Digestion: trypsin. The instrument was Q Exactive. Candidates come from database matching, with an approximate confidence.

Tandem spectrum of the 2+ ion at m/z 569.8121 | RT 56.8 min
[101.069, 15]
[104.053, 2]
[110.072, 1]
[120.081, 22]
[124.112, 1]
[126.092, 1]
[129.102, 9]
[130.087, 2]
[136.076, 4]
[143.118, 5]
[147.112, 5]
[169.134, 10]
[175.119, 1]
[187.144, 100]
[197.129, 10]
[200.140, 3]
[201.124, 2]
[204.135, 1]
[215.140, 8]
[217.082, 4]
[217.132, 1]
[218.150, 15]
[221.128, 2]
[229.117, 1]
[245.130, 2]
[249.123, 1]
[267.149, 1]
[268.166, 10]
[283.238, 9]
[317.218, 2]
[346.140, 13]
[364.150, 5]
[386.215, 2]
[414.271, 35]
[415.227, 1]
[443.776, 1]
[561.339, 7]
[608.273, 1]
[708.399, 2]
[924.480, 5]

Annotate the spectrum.
120.081  immonium F
129.102  y1-H2O
130.087  y1-NH3
147.112  y1
187.144  a2
197.129  b2-H2O
200.140  y2-H2O
201.124  y2-NH3
215.140  b2
217.082  internal-DT
217.132  internal-FP-CO
218.150  y2
221.128  internal-TF-CO
229.117  internal-ID
245.130  internal-FP
249.123  internal-TF
268.166  internal-PVA
317.218  y3
346.140  internal-DTF-H2O
364.150  internal-DTF
414.271  y4
561.339  y5
708.399  y6
924.480  y8

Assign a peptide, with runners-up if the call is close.
TIDTFFPVAK
Est. probability: 0.99

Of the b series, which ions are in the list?
b2.

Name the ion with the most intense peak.
For m/z 187.144, the assignment is a2: the first 2 residues (TI), charge 1+, minus CO.